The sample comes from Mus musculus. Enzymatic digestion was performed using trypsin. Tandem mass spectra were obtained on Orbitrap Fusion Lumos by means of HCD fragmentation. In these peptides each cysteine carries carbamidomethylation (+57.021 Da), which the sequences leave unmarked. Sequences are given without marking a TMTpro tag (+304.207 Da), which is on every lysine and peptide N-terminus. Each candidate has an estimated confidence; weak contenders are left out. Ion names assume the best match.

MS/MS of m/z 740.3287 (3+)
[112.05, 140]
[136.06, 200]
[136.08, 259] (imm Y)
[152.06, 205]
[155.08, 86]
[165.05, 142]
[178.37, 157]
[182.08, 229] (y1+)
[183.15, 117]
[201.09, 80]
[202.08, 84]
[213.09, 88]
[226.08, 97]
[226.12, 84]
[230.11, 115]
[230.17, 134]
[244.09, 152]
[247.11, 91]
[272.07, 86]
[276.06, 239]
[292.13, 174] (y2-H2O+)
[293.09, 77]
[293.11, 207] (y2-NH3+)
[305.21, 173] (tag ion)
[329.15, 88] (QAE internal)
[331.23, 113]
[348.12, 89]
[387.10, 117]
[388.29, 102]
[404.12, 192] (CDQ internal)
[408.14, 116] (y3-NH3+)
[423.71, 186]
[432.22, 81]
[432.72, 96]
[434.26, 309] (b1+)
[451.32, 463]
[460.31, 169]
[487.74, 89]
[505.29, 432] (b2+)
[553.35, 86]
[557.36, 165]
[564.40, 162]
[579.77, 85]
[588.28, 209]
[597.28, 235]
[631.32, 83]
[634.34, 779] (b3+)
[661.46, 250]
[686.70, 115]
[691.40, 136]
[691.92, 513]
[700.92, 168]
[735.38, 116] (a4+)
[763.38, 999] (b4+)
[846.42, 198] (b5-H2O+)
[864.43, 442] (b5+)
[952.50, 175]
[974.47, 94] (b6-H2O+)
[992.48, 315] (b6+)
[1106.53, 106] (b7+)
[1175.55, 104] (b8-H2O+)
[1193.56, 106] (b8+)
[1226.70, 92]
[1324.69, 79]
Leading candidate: EAEETQNSLQAECDQY
Estimated probability: 99%
Could also be: none close
Modified residues: only the fixed ones | Theoretical neutral mass: 2217.9657 Da | Precursor mass error: -0.6 ppm | Share of listed intensity explained: 46% | Cleavages seen: 9 of 15 | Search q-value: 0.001 | Source protein: Ribosome-binding protein 1 (Rrbp1, Q99PL5) | Species: Mus musculus | Observed mass: 2217.964 Da | Specificity: one end was not made by the enzyme | Residues the ladder does not order: L9-Q15